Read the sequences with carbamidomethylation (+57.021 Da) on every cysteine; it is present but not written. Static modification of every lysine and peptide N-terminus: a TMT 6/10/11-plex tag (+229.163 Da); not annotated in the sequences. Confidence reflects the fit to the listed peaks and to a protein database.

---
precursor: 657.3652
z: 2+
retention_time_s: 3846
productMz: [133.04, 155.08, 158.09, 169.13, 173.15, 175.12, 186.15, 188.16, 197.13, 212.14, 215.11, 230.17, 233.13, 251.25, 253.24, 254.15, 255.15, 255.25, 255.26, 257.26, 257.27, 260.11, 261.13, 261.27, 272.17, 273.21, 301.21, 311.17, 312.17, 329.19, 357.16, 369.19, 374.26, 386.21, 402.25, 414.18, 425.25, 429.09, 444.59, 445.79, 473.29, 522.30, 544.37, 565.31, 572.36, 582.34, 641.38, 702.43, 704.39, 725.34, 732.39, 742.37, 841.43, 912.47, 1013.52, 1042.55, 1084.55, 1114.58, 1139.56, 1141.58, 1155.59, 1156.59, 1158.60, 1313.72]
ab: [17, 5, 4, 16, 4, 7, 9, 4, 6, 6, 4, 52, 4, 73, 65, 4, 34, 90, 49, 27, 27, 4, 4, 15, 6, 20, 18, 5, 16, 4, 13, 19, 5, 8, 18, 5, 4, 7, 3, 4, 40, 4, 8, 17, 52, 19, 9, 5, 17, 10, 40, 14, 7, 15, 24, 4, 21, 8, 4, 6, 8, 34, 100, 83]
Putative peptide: ATAVCPVGGPR
Estimated probability: 99%
Formula: C53[13C]4H97N16[15N]O16S | Precursor mass error: +2.6 ppm | Intensity explained: 49% | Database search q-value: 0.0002 | Measured neutral mass: 1312.716 Da
Fragment matches: 133.04 = immonium C(cam), 158.09 = y1-NH3, 175.12 = y1, 230.17 = tag ion, 254.15 = internal PVG, 255.15 = y2-NH3, 272.17 = y2, 273.21 = a1, 301.21 = b1, 311.17 = internal PVGG, 312.17 = y3-NH3, 329.19 = y3, 357.16 = internal VCP, 369.19 = y4-NH3, 374.26 = a2, 386.21 = y4, 402.25 = b2, 414.18 = internal CPVG, 473.29 = b3, 544.37 = a4, 565.31 = y6-NH3, 572.36 = b4, 582.34 = y6, 704.39 = a5, 725.34 = y7-NH3, 732.39 = b5, 742.37 = y7, 841.43 = y8, 912.47 = y9, 1013.52 = y10, 1042.55 = b9, 1313.72 = prec

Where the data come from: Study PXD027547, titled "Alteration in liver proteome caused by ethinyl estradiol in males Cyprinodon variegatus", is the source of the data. Taxonomy: Cyprinodon variegatus. Experimental condition: run type: fraction series; material: liver; sex: male; TMT mix: 5 ethinyl estradiol 100 ng/L pools and 5 solvent control (DMSO) pools; time: 7 days exposure. Digestion protease: trypsin. Tandem mass spectra were obtained on LTQ Orbitrap Elite.